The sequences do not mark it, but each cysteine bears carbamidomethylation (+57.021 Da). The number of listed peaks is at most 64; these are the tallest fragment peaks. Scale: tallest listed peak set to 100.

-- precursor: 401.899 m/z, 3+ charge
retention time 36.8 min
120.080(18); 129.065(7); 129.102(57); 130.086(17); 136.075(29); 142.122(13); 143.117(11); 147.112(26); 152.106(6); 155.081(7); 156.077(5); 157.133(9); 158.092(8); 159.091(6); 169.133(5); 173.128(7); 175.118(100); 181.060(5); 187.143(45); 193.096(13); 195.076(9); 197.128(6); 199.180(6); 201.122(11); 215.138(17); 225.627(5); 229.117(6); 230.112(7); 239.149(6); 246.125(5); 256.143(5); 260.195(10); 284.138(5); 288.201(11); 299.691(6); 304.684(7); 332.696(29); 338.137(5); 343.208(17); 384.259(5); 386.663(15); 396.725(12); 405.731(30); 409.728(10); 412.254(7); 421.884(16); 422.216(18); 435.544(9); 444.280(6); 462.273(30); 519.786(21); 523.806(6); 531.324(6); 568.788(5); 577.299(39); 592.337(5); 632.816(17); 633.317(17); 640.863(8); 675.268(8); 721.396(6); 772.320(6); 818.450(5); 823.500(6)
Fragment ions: y1 147.11 | y4 444.28 | y8 823.50 | y8++ 412.25 | y1-H2O 129.10 | y1-NH3 130.09 | W immonium 159.09
Suggested sequence: PPWPPGKPTVK
Estimated confidence: weak, 45%
Could also be: something else, weak, 55%

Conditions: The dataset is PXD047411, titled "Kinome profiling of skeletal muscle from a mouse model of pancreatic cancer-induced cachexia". organism=Mus musculus. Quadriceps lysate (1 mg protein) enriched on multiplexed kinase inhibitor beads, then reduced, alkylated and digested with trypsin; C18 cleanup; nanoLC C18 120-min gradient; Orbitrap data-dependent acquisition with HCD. The digesting enzyme was trypsin. Peptides were fragmented with HCD and the spectra were recorded on Q Exactive HF.